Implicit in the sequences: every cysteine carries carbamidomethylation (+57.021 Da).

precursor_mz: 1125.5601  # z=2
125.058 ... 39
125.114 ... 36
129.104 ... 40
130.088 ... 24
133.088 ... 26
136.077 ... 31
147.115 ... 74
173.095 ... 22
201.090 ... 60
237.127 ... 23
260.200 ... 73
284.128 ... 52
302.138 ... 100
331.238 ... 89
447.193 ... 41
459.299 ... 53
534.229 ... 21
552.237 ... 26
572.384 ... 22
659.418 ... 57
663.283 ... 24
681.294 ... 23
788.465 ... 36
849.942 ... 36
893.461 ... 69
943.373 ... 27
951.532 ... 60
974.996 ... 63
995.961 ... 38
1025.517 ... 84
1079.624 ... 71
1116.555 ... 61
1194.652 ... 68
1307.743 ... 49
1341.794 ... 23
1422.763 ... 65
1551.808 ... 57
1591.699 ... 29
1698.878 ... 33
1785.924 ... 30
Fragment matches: 147.12 y1; 260.20 y2; 331.24 y3; 459.30 y4; 572.38 y5; 659.42 y6; 788.47 y7; 951.53 y8; 1079.62 y9; 1194.65 y10; 1307.74 y11; 1422.76 y12; 1551.81 y13; 1698.88 y14; 849.94 y14++; 1785.92 y15; 893.46 y15++; 975.00 y16++; 1025.52 y17++; 201.09 b2; 302.14 b3; 552.24 b5; 943.37 b8; 1591.70 b13; 995.96 b17++; 129.10 y1-H2O; 130.09 y1-NH3; 284.13 b3-H2O; 447.19 b4-H2O; 534.23 b5-H2O; 681.29 b6-H2O; 173.10 a2; 1116.56 precursor-H2O++; 136.08 immonium Y
Top hit: AETYSFEDLDKYESLQAIK
P(correct): 0.99
Modifications: none
Elemental formula: C101H152N22O36
Monoisotopic mass: 2249.0740 Da
Precursor error: +14.1 ppm
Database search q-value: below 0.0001
Protein match: Ribosome-binding ATPase YchF (ychF, A0A2R8A441)
Location: 322-340
Protein's organism: Carnobacterium divergens
Order not shown by the fragments: A1-E2

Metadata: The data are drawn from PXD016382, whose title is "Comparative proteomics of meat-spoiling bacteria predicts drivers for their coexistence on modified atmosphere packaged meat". The sample: material: bacterial cells; medium: meat simulation medium; time: exponential growth phase. Digestion: trypsin. The mass spectrometer used was Q Exactive HF-X, with HCD as the fragmentation method.